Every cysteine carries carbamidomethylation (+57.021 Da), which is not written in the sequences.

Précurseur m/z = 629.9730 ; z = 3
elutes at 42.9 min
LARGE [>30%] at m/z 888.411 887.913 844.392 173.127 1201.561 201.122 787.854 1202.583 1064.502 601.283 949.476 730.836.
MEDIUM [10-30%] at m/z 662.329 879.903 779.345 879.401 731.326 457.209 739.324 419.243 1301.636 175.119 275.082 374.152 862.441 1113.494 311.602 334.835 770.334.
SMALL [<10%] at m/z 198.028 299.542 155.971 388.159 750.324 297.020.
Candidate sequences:
1. LSLNCVHDSSINELMR: secure
Precursor mass error: -0.4 ppm
Matched intensity: 81%
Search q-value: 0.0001
Protein match: Nop domain-containing protein (nol-58, O45012)
Protein positions: 101-116
Neutral mass: 1886.897 Da
Order not fixed by the main ion series: C5-V6, N12-E13, L14-M15
Interpreted peaks: 173.127 (a2+), 175.119 (y1+), 201.122 (b2+), 275.082 (int NC), 374.152 (int NCV), 419.243 (y3+), 601.283 (y10++), 662.329 (y5+), 730.836 (y12++), 779.345 (y13-NH3++), 787.854 (y13++), 844.392 (y14++), 862.441 (y7+), 879.401 (y15-NH3++), 879.903 (y15-NH3++ 13C), 887.913 (y15++), 888.411 (y15++ 13C), 949.476 (y8+), 1064.502 (y9+), 1113.494 (b10+), 1201.561 (y10+)

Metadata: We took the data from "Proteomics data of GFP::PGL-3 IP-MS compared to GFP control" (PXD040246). The sample was sourced from Caenorhabditis elegans. Recorded for this sample: material: embryos; treatment: heat stress (26 °C); extract: GFP-Trap immunoprecipitation. The sample was digested using trypsin. Fragmentation was carried out by HCD, with Orbitrap Exploris 480 as the instrument.